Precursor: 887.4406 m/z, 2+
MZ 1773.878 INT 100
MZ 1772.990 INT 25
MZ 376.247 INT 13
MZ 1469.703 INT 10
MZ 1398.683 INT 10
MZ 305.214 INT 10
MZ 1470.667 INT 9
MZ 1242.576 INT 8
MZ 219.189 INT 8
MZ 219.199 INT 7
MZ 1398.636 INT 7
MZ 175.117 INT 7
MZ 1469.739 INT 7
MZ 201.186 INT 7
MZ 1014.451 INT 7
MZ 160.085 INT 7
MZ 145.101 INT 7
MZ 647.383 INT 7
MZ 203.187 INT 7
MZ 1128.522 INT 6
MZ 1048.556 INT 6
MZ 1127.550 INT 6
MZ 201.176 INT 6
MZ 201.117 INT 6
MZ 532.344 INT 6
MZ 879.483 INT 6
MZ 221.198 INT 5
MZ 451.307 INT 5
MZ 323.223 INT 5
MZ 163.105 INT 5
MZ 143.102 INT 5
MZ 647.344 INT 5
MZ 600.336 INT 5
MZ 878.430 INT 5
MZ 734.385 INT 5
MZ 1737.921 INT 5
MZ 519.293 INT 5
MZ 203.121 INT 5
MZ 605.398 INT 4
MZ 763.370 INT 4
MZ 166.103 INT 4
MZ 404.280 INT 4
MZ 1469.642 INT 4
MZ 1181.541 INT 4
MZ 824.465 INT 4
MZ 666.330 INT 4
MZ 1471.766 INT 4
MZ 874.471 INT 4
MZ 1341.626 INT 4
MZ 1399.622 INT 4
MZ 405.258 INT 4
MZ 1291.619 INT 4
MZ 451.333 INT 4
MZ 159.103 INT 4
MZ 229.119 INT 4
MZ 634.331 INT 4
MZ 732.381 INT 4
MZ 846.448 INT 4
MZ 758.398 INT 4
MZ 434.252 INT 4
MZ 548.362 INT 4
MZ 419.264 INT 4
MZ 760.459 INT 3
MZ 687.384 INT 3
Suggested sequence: (+304.21)-AGVDINC(+57.02)GTYMLR
Assignment confidence: near certain
Alternatives: nothing close
Mass error: -10.7 ppm
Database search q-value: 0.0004
Peak labels:
b1: 376.247
whole tag: 305.214
y10: 1242.576
y12: 1398.636
y1: 175.117
y8: 1014.451
y9: 1127.550
b3: 532.344
p-18^2: 878.430
b11-17: 1469.642
y5-17: 666.330
y11: 1341.626
b5: 760.459

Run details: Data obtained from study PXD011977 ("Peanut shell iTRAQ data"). Organism(s): Arachis hypogaea. Conditions of this sample: run type: fraction series; material: shell; extract: high-pH reversed-phase peptide fraction; itraq channels: mixed treatment conditions. Proteins were subjected to digestion with trypsin. The instrument used was TripleTOF 5600.